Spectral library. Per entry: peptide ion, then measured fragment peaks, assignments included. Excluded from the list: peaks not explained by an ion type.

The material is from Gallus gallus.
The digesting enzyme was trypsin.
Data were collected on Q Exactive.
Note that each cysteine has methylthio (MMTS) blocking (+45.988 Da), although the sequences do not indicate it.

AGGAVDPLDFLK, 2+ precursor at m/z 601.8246
[101.071, 12] a2, [120.081, 16] immonium F, [130.087, 7] y1-NH3, [147.111, 19] y1, [186.088, 83] b3,
[260.195, 8] y2, [326.172, 24] int DPL, [366.719, 11] y6^2, [407.266, 15] y3, [441.198, 14] int DPLD,
[473.240, 16] int PLDF, [522.292, 14] y4, [586.323, 8] int PLDFL, [635.377, 5] y5, [732.429, 100] y6,
[829.442, 4] y7-H2O, [847.455, 46] y7, [946.524, 24] y8
Probability: 99%

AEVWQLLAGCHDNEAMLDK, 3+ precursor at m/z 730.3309
[102.054, 29] immonium E, [104.054, 25] immonium M, [110.072, 97] immonium H, [159.091, 100] immonium W, [244.130, 30] y2-H2O,
[262.140, 33] y2, [300.156, 17] b3, [375.225, 18] y3, [414.214, 11] int VWQ, [428.227, 16] int WQL,
[506.264, 10] y4, [577.306, 14] y5, [639.747, 23] y11^2, [675.265, 31] y12^2, [788.368, 56] y14^2,
[820.380, 27] y7, [843.870, 36] y15-NH3^2, [852.385, 19] y15^2, [935.431, 24] y8, [945.422, 28] y16^2,
[1278.472, 25] y11
Probability: 99%

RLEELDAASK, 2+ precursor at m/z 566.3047
[102.055, 27] immonium E, [130.085, 60] y1-NH3, [147.112, 100] y1, [217.119, 24] y2-NH3, [234.144, 63] y2,
[376.220, 15] y4, [528.280, 10] b4, [557.300, 32] precursor-H2O^2, [756.393, 73] b6, [799.432, 36] a7,
[827.427, 31] b7, [870.467, 22] a8, [898.462, 32] b8, [957.498, 23] y9-H2O, [967.484, 8] b9-H2O,
[985.497, 34] b9
Probability: 99%

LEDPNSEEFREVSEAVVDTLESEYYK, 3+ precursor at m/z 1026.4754
[102.055, 22] immonium E, [120.081, 20] immonium F, [136.076, 32] immonium Y, [147.113, 27] y1, [171.113, 19] int AV,
[212.104, 21] int PN, [215.136, 64] a2, [243.134, 47] b2, [288.119, 11] int SEA, [310.176, 18] y2,
[358.163, 32] b3, [473.243, 56] y3, [602.273, 18] y4, [689.314, 44] y5, [818.357, 34] y6,
[822.363, 11] b14-H2O^2, [831.363, 15] b14^2, [866.883, 27] b15^2, [931.442, 26] y7, [1032.488, 47] y8,
[1147.519, 95] y9, [1246.582, 81] y10, [1345.644, 31] y11, [1360.636, 100] y23^2, [1375.617, 21] b24-H2O^2,
[1418.140, 45] y24^2
Probability: 99%